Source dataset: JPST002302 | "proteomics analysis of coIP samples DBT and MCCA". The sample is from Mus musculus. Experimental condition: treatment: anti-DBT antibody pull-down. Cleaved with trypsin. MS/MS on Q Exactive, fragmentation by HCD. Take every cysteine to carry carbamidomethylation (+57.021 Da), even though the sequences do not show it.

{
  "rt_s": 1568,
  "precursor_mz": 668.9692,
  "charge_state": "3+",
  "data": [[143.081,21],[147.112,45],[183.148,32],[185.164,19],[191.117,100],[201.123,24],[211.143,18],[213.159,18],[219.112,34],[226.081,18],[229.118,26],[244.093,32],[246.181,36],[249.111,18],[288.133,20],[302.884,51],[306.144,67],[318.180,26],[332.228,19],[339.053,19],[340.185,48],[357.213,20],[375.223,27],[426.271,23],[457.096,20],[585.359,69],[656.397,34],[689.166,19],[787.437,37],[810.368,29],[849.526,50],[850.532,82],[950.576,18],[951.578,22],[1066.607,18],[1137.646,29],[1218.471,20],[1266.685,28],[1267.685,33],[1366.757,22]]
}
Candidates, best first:
  AANEAGYFNEEMAPIEVK and a sodium ion in place of a proton (+21.982 Da), position not fixed by the fragments (tentative, 40%)
Observed mass: 2003.886 Da
Peaks accounted for: 143.081 -> b2; 147.112 -> y1; 246.181 -> y2; 340.185 -> internal-PIE; 357.213 -> y3-H2O; 375.223 -> y3; 585.359 -> y5; 656.397 -> y6; 787.437 -> y7; 810.368 -> y14 2+; 1218.471 -> b11